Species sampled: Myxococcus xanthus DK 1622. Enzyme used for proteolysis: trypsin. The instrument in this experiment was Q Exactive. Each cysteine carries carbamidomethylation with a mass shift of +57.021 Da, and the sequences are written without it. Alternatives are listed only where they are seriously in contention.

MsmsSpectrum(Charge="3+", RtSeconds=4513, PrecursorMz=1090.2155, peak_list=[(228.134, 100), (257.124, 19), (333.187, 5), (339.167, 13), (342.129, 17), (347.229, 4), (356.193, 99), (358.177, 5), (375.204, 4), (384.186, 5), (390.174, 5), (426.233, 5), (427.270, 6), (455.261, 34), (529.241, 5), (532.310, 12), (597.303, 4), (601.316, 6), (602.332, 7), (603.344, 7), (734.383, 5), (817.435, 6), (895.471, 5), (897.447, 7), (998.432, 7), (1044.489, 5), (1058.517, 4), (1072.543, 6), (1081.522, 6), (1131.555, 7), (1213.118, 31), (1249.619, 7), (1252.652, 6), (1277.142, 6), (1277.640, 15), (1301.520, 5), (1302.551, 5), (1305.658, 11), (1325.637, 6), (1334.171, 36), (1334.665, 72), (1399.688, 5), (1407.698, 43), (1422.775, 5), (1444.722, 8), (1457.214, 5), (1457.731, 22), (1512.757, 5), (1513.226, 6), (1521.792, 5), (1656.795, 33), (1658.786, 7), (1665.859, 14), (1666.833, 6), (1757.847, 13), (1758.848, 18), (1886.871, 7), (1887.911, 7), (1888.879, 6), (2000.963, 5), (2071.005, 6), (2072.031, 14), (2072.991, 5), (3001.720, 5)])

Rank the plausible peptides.
VQQVFGGGAPASVALETPDKANAYYMAGQSLK - secure

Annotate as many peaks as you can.
228.134 b2
257.124 int. QQ
339.167 b3-NH3
347.229 y3
356.193 b3
375.204 int. QVF
426.233 int. PASVA
455.261 b4
532.310 y5
597.303 int. PDKANA
602.332 b5
603.344 y6
734.383 y7
897.447 y8
1081.522 b12-H2O
1131.555 y10
1213.118 y23 2+
1252.652 b14-NH3
1277.142 y25 2+
1277.640 y25 2+ isotope
1305.658 y26 2+
1325.637 y27-NH3 2+
1334.171 y27 2+
1334.665 y27 2+ isotope
1407.698 y28 2+
1444.722 y13
1457.214 y29 2+
1512.757 y30-NH3 2+
1656.795 y15
1757.847 y16
1758.848 y16 isotope
1886.871 y17
2071.005 y19

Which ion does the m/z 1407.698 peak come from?
The ion y28 2+ accounts for m/z 1407.698: the last 28 residues (FGGGAPASVALETPDKANAYYMAGQSLK), charge 2+.

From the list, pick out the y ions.
y3, y5, y6, y7, y8, y10, y13, y15, y16, y17, y19, y23, y25, y26, y27, y28 and y29.

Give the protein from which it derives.
Peptidase, M16B family member (MXAN_7497, Q1CVH3), residues 740 to 771.